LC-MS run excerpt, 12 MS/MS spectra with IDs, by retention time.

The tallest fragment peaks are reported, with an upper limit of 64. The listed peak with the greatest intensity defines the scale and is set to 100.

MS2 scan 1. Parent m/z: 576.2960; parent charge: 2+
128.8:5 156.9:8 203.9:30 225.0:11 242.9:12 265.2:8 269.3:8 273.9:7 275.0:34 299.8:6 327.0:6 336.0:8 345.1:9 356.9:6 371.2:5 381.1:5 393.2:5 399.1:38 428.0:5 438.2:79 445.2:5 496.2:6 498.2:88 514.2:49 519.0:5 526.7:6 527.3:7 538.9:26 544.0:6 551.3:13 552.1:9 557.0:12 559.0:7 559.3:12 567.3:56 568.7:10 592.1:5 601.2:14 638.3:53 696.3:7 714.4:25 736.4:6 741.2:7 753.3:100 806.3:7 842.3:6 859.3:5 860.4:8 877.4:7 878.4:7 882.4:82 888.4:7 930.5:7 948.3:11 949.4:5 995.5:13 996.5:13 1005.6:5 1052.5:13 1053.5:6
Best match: VGLEDSIYAGK
Estimated probability: 0.99
Chemical formula: C51H82N12O18; Intensity explained: 72%; Protein match: Conserved uncharacterized protein, DUF849 (TOL2_C18210, K0NMQ6)
Peak assignments:
128.8 5 ?
156.9 8 b2
203.9 30 ?
225.0 11 ?
242.9 12 ?
265.2 8 ?
269.3 8 ?
273.9 7 ?
275.0 34 y3
299.8 6 ?
327.0 6 ?
336.0 8 ?
345.1 9 ?
356.9 6 ?
371.2 5 a4
381.1 5 b4-H2O
393.2 5 ?
399.1 38 b4
428.0 5 ?
438.2 79 y4
445.2 5 ?
496.2 6 b5-H2O
498.2 88 y9²⁺
514.2 49 b5
519.0 5 ?
526.7 6 y10²⁺
527.3 7 ?
538.9 26 ?
544.0 6 ?
551.3 13 y5
552.1 9 ?
557.0 12 ?
559.0 7 ?
559.3 12 ?
567.3 56 parent-H2O²⁺
568.7 10 ?
592.1 5 ?
601.2 14 b6
638.3 53 y6
696.3 7 b7-H2O
714.4 25 b7
736.4 6 ?
741.2 7 ?
753.3 100 y7
806.3 7 ?
842.3 6 ?
859.3 5 b8-H2O
860.4 8 ?
877.4 7 b8
878.4 7 ?
882.4 82 y8
888.4 7 ?
930.5 7 b9-H2O
948.3 11 b9
949.4 5 b9 iso1
995.5 13 y9
996.5 13 ?
1005.6 5 b10
1052.5 13 y10
1053.5 6 y10 iso1

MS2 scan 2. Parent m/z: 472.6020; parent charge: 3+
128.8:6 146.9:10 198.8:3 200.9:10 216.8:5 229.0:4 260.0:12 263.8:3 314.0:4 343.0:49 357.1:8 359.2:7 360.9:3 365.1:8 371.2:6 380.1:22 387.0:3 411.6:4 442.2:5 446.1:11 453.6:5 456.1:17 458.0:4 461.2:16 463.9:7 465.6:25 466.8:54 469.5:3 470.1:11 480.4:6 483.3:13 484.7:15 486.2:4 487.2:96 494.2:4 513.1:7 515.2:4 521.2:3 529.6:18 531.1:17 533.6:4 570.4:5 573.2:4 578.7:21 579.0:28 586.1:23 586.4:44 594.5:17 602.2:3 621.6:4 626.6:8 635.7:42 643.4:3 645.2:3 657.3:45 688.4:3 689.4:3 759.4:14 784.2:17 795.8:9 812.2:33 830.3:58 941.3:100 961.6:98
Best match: DLKDTDAAVQVLK
Estimated probability: 0.99
Chemical formula: C61H106N16O22; Intensity explained: 51%; Protein match: Conserved uncharacterized protein (TOL2_C21810, K0NNK0)
Peak assignments:
128.8 6 ?
146.9 10 y1
198.8 3 ?
200.9 10 ?
216.8 5 ?
229.0 4 b2
260.0 12 y2
263.8 3 ?
314.0 4 ?
343.0 49 ?
357.1 8 b3
359.2 7 y3
360.9 3 ?
365.1 8 ?
371.2 6 ?
380.1 22 b7²⁺
387.0 3 ?
411.6 4 ?
442.2 5 ?
446.1 11 ?
453.6 5 ?
456.1 17 b9-H2O²⁺
458.0 4 ?
461.2 16 ?
463.9 7 ?
465.6 25 b9²⁺
466.8 54 parent-H2O³⁺
469.5 3 ?
470.1 11 ?
480.4 6 ?
483.3 13 ?
484.7 15 ?
486.2 4 ?
487.2 96 y4
494.2 4 ?
513.1 7 ?
515.2 4 ?
521.2 3 ?
529.6 18 b10²⁺
531.1 17 ?
533.6 4 ?
570.4 5 ?
573.2 4 b5
578.7 21 ?
579.0 28 b11²⁺
586.1 23 ?
586.4 44 y5
594.5 17 y11²⁺
602.2 3 ?
621.6 4 ?
626.6 8 ?
635.7 42 b12²⁺
643.4 3 ?
645.2 3 ?
657.3 45 y6
688.4 3 b6
689.4 3 ?
759.4 14 b7
784.2 17 ?
795.8 9 ?
812.2 33 b8-H2O
830.3 58 b8
941.3 100 ?
961.6 98 ?

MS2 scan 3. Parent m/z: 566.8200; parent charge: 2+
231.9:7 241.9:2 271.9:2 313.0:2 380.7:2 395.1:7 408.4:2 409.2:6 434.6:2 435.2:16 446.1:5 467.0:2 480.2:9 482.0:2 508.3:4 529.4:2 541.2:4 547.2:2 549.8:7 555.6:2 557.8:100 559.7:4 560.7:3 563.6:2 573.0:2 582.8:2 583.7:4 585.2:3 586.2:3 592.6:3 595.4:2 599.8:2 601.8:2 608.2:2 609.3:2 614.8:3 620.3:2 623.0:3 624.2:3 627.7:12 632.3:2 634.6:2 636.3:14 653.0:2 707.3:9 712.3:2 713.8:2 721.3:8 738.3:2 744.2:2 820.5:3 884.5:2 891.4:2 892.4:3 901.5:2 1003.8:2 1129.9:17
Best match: QLALAQLYGR
Estimated probability: 0.99
Chemical formula: C51H85N15O14; Intensity explained: 56%; Protein match: LivJ2: ABC-transporter Leu/Ile/Val/Thre/Ala-binding protein (livJ2, K0NIP2)
Peak assignments:
231.9 7 y2
241.9 2 ?
271.9 2 ?
313.0 2 b3
380.7 2 ?
395.1 7 y3
408.4 2 b4-H2O
409.2 6 b4-NH3
434.6 2 ?
435.2 16 ?
446.1 5 ?
467.0 2 ?
480.2 9 b5-NH3
482.0 2 ?
508.3 4 y4
529.4 2 ?
541.2 4 ?
547.2 2 ?
549.8 7 ?
555.6 2 ?
557.8 100 parent-H2O²⁺
559.7 4 ?
560.7 3 ?
563.6 2 ?
573.0 2 ?
582.8 2 ?
583.7 4 ?
585.2 3 ?
586.2 3 ?
592.6 3 ?
595.4 2 ?
599.8 2 ?
601.8 2 ?
608.2 2 b6-NH3
609.3 2 ?
614.8 3 ?
620.3 2 ?
623.0 3 ?
624.2 3 ?
627.7 12 ?
632.3 2 ?
634.6 2 ?
636.3 14 y5
653.0 2 ?
707.3 9 y6
712.3 2 ?
713.8 2 ?
721.3 8 b7-NH3
738.3 2 b7
744.2 2 ?
820.5 3 y7
884.5 2 ?
891.4 2 y8
892.4 3 ?
901.5 2 b8
1003.8 2 ?
1129.9 17 ?

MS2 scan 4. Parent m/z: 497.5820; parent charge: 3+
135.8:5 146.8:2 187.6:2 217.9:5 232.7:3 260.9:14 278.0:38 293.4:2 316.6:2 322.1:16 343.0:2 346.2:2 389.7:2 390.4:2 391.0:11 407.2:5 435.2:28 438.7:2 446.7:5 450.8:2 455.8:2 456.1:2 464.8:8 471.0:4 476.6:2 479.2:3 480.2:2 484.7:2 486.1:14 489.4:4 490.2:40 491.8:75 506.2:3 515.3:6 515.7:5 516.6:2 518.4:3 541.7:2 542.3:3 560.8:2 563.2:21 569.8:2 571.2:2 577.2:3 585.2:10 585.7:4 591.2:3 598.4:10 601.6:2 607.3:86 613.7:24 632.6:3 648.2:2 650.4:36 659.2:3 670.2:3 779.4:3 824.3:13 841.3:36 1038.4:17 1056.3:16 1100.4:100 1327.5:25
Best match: YNIAHIESGAIFR
Estimated probability: 0.99
Chemical formula: C68H103N19O19; Intensity explained: 78%; Protein match: Adenylate kinase (adk, K0NFQ6)
Peak assignments:
135.8 5 ?
146.8 2 ?
187.6 2 ?
217.9 5 y3²⁺
232.7 3 ?
260.9 14 b2-NH3
278.0 38 b2
293.4 2 ?
316.6 2 y6-H2O²⁺
322.1 16 y2
343.0 2 ?
346.2 2 ?
389.7 2 ?
390.4 2 y7²⁺
391.0 11 b3
407.2 5 ?
435.2 28 y3
438.7 2 ?
446.7 5 y8²⁺
450.8 2 ?
455.8 2 ?
456.1 2 ?
464.8 8 b8²⁺
471.0 4 ?
476.6 2 ?
479.2 3 ?
480.2 2 ?
484.7 2 ?
486.1 14 ?
489.4 4 ?
490.2 40 ?
491.8 75 parent-H2O³⁺
506.2 3 y4
515.3 6 y9²⁺
515.7 5 ?
516.6 2 ?
518.4 3 ?
541.7 2 y10-H2O²⁺
542.3 3 ?
560.8 2 ?
563.2 21 y5
569.8 2 ?
571.2 2 a5
577.2 3 ?
585.2 10 b11²⁺
585.7 4 ?
591.2 3 ?
598.4 10 y11-H2O²⁺
601.6 2 ?
607.3 86 y11²⁺
613.7 24 ?
632.6 3 ?
648.2 2 ?
650.4 36 y6
659.2 3 ?
670.2 3 ?
779.4 3 y7
824.3 13 b7-NH3
841.3 36 b7
1038.4 17 b10-H2O
1056.3 16 b10
1100.4 100 y10
1327.5 25 y12

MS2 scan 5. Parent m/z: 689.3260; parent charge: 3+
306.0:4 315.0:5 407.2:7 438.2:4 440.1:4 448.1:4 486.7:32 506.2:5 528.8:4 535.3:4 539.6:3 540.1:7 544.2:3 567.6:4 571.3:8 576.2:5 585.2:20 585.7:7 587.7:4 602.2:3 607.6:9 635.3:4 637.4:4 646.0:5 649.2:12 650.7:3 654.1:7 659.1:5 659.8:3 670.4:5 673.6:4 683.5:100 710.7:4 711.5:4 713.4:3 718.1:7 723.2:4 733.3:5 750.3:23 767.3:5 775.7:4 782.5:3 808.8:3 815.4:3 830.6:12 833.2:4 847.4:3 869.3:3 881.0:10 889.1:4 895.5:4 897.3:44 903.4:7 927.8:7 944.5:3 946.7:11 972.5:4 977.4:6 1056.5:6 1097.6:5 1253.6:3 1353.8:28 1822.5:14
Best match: IMEDDPNKILFTNQTMR
Estimated probability: 0.99
Chemical formula: C88H144N24O29S2; Intensity explained: 31%; Protein match: PadB1: phenylacetyl-CoA:acceptor oxidoreductase, subunit B (padB1, K0N2N7)
Peak assignments:
306.0 4 y2
315.0 5 ?
407.2 7 y3
438.2 4 ?
440.1 4 ?
448.1 4 ?
486.7 32 ?
506.2 5 ?
528.8 4 b9²⁺
535.3 4 y4
539.6 3 ?
540.1 7 ?
544.2 3 ?
567.6 4 ?
571.3 8 ?
576.2 5 ?
585.2 20 b10²⁺
585.7 7 ?
587.7 4 ?
602.2 3 ?
607.6 9 ?
635.3 4 ?
637.4 4 ?
646.0 5 ?
649.2 12 y5
650.7 3 ?
654.1 7 ?
659.1 5 b11²⁺
659.8 3 ?
670.4 5 ?
673.6 4 ?
683.5 100 ?
710.7 4 ?
711.5 4 ?
713.4 3 ?
718.1 7 ?
723.2 4 ?
733.3 5 y6-NH3
750.3 23 y6
767.3 5 ?
775.7 4 ?
782.5 3 ?
808.8 3 ?
815.4 3 b7
830.6 12 b14²⁺
833.2 4 ?
847.4 3 ?
869.3 3 ?
881.0 10 b15²⁺
889.1 4 ?
895.5 4 ?
897.3 44 y7
903.4 7 ?
927.8 7 ?
944.5 3 ?
946.7 11 b16²⁺
972.5 4 ?
977.4 6 ?
1056.5 6 b9
1097.6 5 ?
1253.6 3 ?
1353.8 28 ?
1822.5 14 ?

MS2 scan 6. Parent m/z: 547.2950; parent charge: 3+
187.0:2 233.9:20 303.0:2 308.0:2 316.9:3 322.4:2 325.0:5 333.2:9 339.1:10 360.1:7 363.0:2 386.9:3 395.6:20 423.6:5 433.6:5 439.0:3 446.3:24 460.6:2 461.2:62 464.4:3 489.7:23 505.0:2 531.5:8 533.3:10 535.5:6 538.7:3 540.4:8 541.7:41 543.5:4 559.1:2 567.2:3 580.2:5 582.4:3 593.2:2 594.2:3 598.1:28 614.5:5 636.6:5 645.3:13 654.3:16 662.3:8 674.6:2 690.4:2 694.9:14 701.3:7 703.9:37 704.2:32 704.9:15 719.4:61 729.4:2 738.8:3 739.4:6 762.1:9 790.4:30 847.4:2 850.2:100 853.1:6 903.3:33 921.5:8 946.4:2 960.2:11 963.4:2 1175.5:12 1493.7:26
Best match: LHIDTPLMGESLVSK
Estimated probability: 0.99
Chemical formula: C72H122N18O23S; Intensity explained: 68%; Protein match: PyrH: uridylate kinase (Uridine monophosphate kinase) (pyrH, K0NBW4)
Peak assignments:
187.0 2 ?
233.9 20 ?
303.0 2 ?
308.0 2 ?
316.9 3 ?
322.4 2 ?
325.0 5 ?
333.2 9 y3
339.1 10 b6²⁺
360.1 7 y7²⁺
363.0 2 ?
386.9 3 b7-H2O²⁺
395.6 20 b7²⁺
423.6 5 ?
433.6 5 ?
439.0 3 ?
446.3 24 y4
460.6 2 ?
461.2 62 b8²⁺ or b4-H2O
464.4 3 ?
489.7 23 b9²⁺
505.0 2 ?
531.5 8 ?
533.3 10 y5
535.5 6 ?
538.7 3 ?
540.4 8 ?
541.7 41 ?
543.5 4 ?
559.1 2 ?
567.2 3 ?
580.2 5 b5
582.4 3 ?
593.2 2 ?
594.2 3 ?
598.1 28 b11²⁺
614.5 5 ?
636.6 5 ?
645.3 13 y6-NH3 or b12-H2O²⁺
654.3 16 b12²⁺
662.3 8 y6
674.6 2 ?
690.4 2 ?
694.9 14 b13-H2O²⁺
701.3 7 ?
703.9 37 b13²⁺
704.2 32 ?
704.9 15 ?
719.4 61 y7
729.4 2 ?
738.8 3 ?
739.4 6 ?
762.1 9 ?
790.4 30 b7
847.4 2 ?
850.2 100 y8
853.1 6 ?
903.3 33 b8-H2O
921.5 8 b8
946.4 2 y9-NH3
960.2 11 ?
963.4 2 y9
1175.5 12 ?
1493.7 26 b14

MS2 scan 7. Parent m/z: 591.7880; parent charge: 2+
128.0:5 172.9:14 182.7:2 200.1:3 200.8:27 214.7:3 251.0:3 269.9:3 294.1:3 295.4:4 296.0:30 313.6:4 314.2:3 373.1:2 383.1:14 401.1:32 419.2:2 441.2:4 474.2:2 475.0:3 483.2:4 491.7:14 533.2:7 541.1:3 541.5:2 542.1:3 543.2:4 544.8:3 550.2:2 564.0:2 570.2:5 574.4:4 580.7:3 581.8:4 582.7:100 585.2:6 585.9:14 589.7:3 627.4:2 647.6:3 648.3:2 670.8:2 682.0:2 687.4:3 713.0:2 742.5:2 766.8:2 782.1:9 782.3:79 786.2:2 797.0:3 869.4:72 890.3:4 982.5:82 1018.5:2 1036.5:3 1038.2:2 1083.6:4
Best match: VTLSPDEFFK
Estimated probability: 0.99
Chemical formula: C56H83N11O17; Intensity explained: 67%
Peak assignments:
128.0 5 ?
172.9 14 ?
182.7 2 ?
200.1 3 ?
200.8 27 ?
214.7 3 ?
251.0 3 ?
269.9 3 ?
294.1 3 y2
295.4 4 ?
296.0 30 ?
313.6 4 ?
314.2 3 b3
373.1 2 a4
383.1 14 b4-H2O
401.1 32 b4
419.2 2 ?
441.2 4 y3
474.2 2 ?
475.0 3 ?
483.2 4 ?
491.7 14 y8²⁺
533.2 7 ?
541.1 3 ?
541.5 2 ?
542.1 3 ?
543.2 4 ?
544.8 3 ?
550.2 2 ?
564.0 2 ?
570.2 5 y4
574.4 4 ?
580.7 3 ?
581.8 4 ?
582.7 100 parent-H2O²⁺
585.2 6 ?
585.9 14 ?
589.7 3 ?
627.4 2 ?
647.6 3 ?
648.3 2 ?
670.8 2 ?
682.0 2 ?
687.4 3 ?
713.0 2 ?
742.5 2 b7
766.8 2 ?
782.1 9 ?
782.3 79 y6
786.2 2 ?
797.0 3 ?
869.4 72 y7
890.3 4 ?
982.5 82 y8
1018.5 2 b9-H2O
1036.5 3 b9
1038.2 2 ?
1083.6 4 y9

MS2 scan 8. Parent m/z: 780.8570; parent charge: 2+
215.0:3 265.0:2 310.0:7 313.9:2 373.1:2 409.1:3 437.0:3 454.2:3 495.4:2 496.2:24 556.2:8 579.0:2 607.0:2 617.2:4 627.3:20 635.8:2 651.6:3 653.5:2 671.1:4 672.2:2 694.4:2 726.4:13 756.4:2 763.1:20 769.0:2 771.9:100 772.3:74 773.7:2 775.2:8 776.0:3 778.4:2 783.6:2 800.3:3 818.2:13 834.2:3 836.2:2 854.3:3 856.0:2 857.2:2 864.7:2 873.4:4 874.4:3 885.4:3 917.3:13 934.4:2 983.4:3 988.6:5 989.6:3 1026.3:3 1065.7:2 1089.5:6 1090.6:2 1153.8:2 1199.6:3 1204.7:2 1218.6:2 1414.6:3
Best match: QLDDTDFVMSVYK
Estimated probability: 0.99
Chemical formula: C69H105N15O24S; Intensity explained: 55%; Protein match: Conserved uncharacterized protein (TOL2_C21810, K0NNK0)
Peak assignments:
215.0 3 ?
265.0 2 ?
310.0 7 y2
313.9 2 ?
373.1 2 ?
409.1 3 y3
437.0 3 ?
454.2 3 b4-H2O
495.4 2 ?
496.2 24 y4
556.2 8 b5-NH3
579.0 2 ?
607.0 2 ?
617.2 4 ?
627.3 20 y5
635.8 2 ?
651.6 3 ?
653.5 2 ?
671.1 4 ?
672.2 2 ?
694.4 2 ?
726.4 13 y6
756.4 2 ?
763.1 20 ?
769.0 2 ?
771.9 100 parent-H2O²⁺
772.3 74 ?
773.7 2 ?
775.2 8 ?
776.0 3 ?
778.4 2 ?
783.6 2 ?
800.3 3 ?
818.2 13 b7-NH3
834.2 3 ?
836.2 2 ?
854.3 3 ?
856.0 2 ?
857.2 2 ?
864.7 2 ?
873.4 4 y7
874.4 3 ?
885.4 3 ?
917.3 13 b8-NH3
934.4 2 b8
983.4 3 ?
988.6 5 y8
989.6 3 y8 iso1
1026.3 3 ?
1065.7 2 ?
1089.5 6 y9
1090.6 2 y9 iso1
1153.8 2 ?
1199.6 3 ?
1204.7 2 y10
1218.6 2 ?
1414.6 3 ?

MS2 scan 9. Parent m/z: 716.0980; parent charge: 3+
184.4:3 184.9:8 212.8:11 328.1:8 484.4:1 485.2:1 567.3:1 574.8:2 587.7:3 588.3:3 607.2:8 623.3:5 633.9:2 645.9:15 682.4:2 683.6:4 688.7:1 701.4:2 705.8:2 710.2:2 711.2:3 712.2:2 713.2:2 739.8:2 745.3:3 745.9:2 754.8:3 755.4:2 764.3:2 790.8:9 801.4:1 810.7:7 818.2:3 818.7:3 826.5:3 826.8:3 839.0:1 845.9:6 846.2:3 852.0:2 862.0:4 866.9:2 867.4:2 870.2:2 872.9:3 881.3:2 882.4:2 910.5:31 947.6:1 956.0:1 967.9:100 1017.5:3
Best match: IVDPAAAELALIAGQKPVITR
Estimated probability: 0.90
Chemical formula: C97H168N26O28; Intensity explained: 58%; Protein match: Large ribosomal subunit protein uL5 (rplE, K0NNM7)
Peak assignments:
184.4 3 ?
184.9 8 ?
212.8 11 ?
328.1 8 b3
484.4 1 ?
485.2 1 ?
567.3 1 ?
574.8 2 ?
587.7 3 ?
588.3 3 ?
607.2 8 y18³⁺
623.3 5 ?
633.9 2 ?
645.9 15 y19³⁺
682.4 2 ?
683.6 4 ?
688.7 1 ?
701.4 2 ?
705.8 2 ?
710.2 2 ?
711.2 3 ?
712.2 2 ?
713.2 2 ?
739.8 2 ?
745.3 3 ?
745.9 2 ?
754.8 3 y14²⁺
755.4 2 ?
764.3 2 ?
790.8 9 y15²⁺
801.4 1 ?
810.7 7 ?
818.2 3 ?
818.7 3 ?
826.5 3 ?
826.8 3 ?
839.0 1 ?
845.9 6 ?
846.2 3 ?
852.0 2 ?
862.0 4 ?
866.9 2 ?
867.4 2 ?
870.2 2 ?
872.9 3 ?
881.3 2 ?
882.4 2 ?
910.5 31 y18²⁺
947.6 1 ?
956.0 1 ?
967.9 100 y19²⁺
1017.5 3 ?

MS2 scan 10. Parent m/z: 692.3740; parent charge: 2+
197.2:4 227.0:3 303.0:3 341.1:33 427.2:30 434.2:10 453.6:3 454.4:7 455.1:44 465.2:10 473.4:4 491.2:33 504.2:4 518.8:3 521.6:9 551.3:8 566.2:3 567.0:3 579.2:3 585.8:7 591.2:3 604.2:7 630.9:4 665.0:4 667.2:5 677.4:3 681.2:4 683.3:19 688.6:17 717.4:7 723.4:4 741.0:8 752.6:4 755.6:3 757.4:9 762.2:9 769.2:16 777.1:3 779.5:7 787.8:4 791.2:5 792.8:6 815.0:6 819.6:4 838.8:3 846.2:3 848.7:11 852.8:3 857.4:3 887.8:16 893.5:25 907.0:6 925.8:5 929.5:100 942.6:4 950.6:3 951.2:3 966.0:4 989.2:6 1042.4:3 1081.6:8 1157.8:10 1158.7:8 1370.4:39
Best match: IIDIPDLIGMQR
Estimated probability: 0.99
Chemical formula: C61H106N16O18S; Intensity explained: 50%; Protein match: DNA-directed RNA polymerase subunit beta (rpoB, K0NLM1)
Peak assignments:
197.2 4 ?
227.0 3 ?
303.0 3 ?
341.1 33 ?
427.2 30 a4
434.2 10 y3
453.6 3 ?
454.4 7 ?
455.1 44 b4
465.2 10 y8²⁺
473.4 4 ?
491.2 33 y4
504.2 4 ?
518.8 3 ?
521.6 9 y9²⁺
551.3 8 ?
566.2 3 ?
567.0 3 ?
579.2 3 ?
585.8 7 ?
591.2 3 ?
604.2 7 y5
630.9 4 ?
665.0 4 ?
667.2 5 b6
677.4 3 ?
681.2 4 ?
683.3 19 parent-H2O²⁺
688.6 17 ?
717.4 7 y6
723.4 4 ?
741.0 8 ?
752.6 4 ?
755.6 3 ?
757.4 9 ?
762.2 9 ?
769.2 16 ?
777.1 3 ?
779.5 7 ?
787.8 4 ?
791.2 5 ?
792.8 6 ?
815.0 6 ?
819.6 4 ?
838.8 3 ?
846.2 3 ?
848.7 11 ?
852.8 3 ?
857.4 3 ?
887.8 16 ?
893.5 25 b8
907.0 6 ?
925.8 5 ?
929.5 100 y8
942.6 4 ?
950.6 3 b9
951.2 3 ?
966.0 4 ?
989.2 6 ?
1042.4 3 ?
1081.6 8 b10
1157.8 10 y10
1158.7 8 y10 iso1
1370.4 39 ?

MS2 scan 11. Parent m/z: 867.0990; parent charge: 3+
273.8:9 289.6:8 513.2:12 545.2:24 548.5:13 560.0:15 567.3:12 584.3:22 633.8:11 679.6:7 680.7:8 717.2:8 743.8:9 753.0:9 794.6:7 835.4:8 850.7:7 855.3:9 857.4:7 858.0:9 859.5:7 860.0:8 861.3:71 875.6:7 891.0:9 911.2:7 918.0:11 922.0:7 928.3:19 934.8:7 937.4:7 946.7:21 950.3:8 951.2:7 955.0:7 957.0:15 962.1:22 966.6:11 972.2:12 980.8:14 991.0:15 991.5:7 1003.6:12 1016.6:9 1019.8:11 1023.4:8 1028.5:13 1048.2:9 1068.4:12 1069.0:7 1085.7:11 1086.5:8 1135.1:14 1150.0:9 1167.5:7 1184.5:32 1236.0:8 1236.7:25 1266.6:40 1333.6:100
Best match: KGDEDYAVAFAVPADAEGLIHVVGR
Estimated probability: 0.99
Chemical formula: C116H179N31O37; Intensity explained: 46%; Protein match: HpaB: predicted 4-hydroxyphenylacetate 3-hydroxylase (hpaB, K0NI12)
Peak assignments:
273.8 9 ?
289.6 8 ?
513.2 12 ?
545.2 24 b5
548.5 13 ?
560.0 15 ?
567.3 12 y5
584.3 22 b11²⁺
633.8 11 b12²⁺
679.6 7 ?
680.7 8 ?
717.2 8 y14²⁺
743.8 9 ?
753.0 9 ?
794.6 7 ?
835.4 8 ?
850.7 7 y8
855.3 9 ?
857.4 7 ?
858.0 9 ?
859.5 7 ?
860.0 8 ?
861.3 71 ?
875.6 7 b17²⁺
891.0 9 ?
911.2 7 y18²⁺
918.0 11 ?
922.0 7 ?
928.3 19 ?
934.8 7 ?
937.4 7 y19-H2O²⁺
946.7 21 y19²⁺
950.3 8 ?
951.2 7 ?
955.0 7 ?
957.0 15 ?
962.1 22 ?
966.6 11 ?
972.2 12 ?
980.8 14 ?
991.0 15 ?
991.5 7 ?
1003.6 12 ?
1016.6 9 ?
1019.8 11 ?
1023.4 8 ?
1028.5 13 y20²⁺
1048.2 9 ?
1068.4 12 ?
1069.0 7 ?
1085.7 11 y21²⁺ or b21²⁺
1086.5 8 ?
1135.1 14 b22²⁺
1150.0 9 y22²⁺
1167.5 7 b11
1184.5 32 b23²⁺
1236.0 8 y24²⁺
1236.7 25 y12
1266.6 40 b12
1333.6 100 y13

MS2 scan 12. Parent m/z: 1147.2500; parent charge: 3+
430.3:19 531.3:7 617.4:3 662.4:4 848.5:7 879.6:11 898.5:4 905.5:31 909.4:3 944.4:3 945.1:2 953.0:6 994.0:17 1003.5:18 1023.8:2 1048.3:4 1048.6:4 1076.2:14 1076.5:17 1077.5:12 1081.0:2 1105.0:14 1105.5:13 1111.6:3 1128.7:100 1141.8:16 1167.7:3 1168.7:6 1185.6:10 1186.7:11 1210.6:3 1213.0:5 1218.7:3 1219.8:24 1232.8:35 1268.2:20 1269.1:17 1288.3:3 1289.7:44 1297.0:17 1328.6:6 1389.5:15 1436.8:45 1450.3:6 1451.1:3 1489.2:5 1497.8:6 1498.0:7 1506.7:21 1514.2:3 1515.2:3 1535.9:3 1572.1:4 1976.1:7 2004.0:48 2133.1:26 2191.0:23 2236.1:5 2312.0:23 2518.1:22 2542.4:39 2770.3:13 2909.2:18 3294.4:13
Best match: WLLEENLTEGPPHLQFVFGPMVGWMTPSVK
Estimated probability: 0.99
Chemical formula: C162H239N37O42S2; Intensity explained: 59%; Protein match: Conserved uncharacterized protein, DUF849 (TOL2_C18210, K0NMQ6)
Peak assignments:
430.3 19 y4
531.3 7 y5
617.4 3 ?
662.4 4 y6
848.5 7 y7
879.6 11 b15²⁺
898.5 4 b7
905.5 31 y8
909.4 3 ?
944.4 3 ?
945.1 2 ?
953.0 6 b16²⁺
994.0 17 b17-H2O²⁺ or b17-NH3²⁺
1003.5 18 ?
1023.8 2 ?
1048.3 4 ?
1048.6 4 ?
1076.2 14 ?
1076.5 17 b18²⁺
1077.5 12 ?
1081.0 2 ?
1105.0 14 b19²⁺
1105.5 13 ?
1111.6 3 b9-NH3
1128.7 100 ?
1141.8 16 ?
1167.7 3 b10-H2O
1168.7 6 b10-NH3
1185.6 10 b10
1186.7 11 ?
1210.6 3 ?
1213.0 5 ?
1218.7 3 b21²⁺
1219.8 24 ?
1232.8 35 y11
1268.2 20 b22²⁺
1269.1 17 ?
1288.3 3 ?
1289.7 44 y12
1297.0 17 b23²⁺
1328.6 6 y24²⁺
1389.5 15 b24²⁺
1436.8 45 y13
1450.3 6 ?
1451.1 3 ?
1489.2 5 ?
1497.8 6 ?
1498.0 7 ?
1506.7 21 ?
1514.2 3 y27²⁺
1515.2 3 ?
1535.9 3 y14
1572.1 4 ?
1976.1 7 a17
2004.0 48 b17
2133.1 26 b18-H2O
2191.0 23 b19-NH3
2236.1 5 ?
2312.0 23 y21
2518.1 22 ?
2542.4 39 y23
2770.3 13 ?
2909.2 18 b25
3294.4 13 ?

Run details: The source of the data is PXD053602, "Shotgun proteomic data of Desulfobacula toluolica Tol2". The biological source of the sample is Desulfobacula toluolica Tol2. Sample details: strain: Tol2; material: cells. enzyme=trypsin. Recorded on Bruker Daltonics amaZon series. Fragments were measured at unit resolution, so match them within 0.5 m/z.